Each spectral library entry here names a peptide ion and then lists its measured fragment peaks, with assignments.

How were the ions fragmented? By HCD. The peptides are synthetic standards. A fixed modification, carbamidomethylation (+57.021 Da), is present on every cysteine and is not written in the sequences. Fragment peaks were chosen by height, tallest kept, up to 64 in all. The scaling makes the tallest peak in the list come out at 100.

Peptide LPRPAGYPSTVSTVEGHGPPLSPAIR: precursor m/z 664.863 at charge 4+
BEGIN PEAKS
1) 110.071  38 imm. H
2) 120.081  34
3) 127.086  7
4) 129.102  62
5) 130.086  14
6) 136.076  100 imm. Y
7) 141.101  7
8) 147.113  24
9) 155.080  6
10) 157.096  7
11) 159.091  6
12) 169.096  8
13) 169.134  13
14) 173.128  16
15) 175.119  20 y1
16) 183.148  8 a2
17) 185.091  8
18) 186.123  9
19) 195.086  9
20) 197.127  7
21) 201.123  15
22) 211.142  6 b2
23) 215.138  6
24) 216.097  7
25) 225.123  8
26) 226.118  9 internal PAG
27) 263.138  10
28) 270.144  13
29) 285.135  11
30) 294.181  11
31) 299.138  18
32) 300.157  16
33) 312.155  14
34) 364.215  6
35) 456.292  8 y4
36) 522.799  8 y10 2+
37) 543.320  7 y5
38) 544.308  7
39) 592.362  13 b6
40) 601.326  6
41) 633.353  8
42) 642.329  6
43) 679.312  6
44) 727.427  26 a7
45) 753.459  7 y7
46) 755.422  36 b7
47) 759.402  10 y15 2+
48) 812.465  7
49) 850.520  29 y8
50) 905.390  13
51) 906.407  6
52) 907.541  31 y9
53) 945.471  8
54) 946.500  7
55) 959.528  9
56) 1018.484  6
57) 1045.502  6
58) 1052.538  7 y21-H2O 2+
59) 1070.547  11
60) 1087.606  16
61) 1088.624  11
62) 1101.597  8 y11
63) 1133.524  6
64) 1230.659  9 y12
END PEAKS
Est. probability: 99%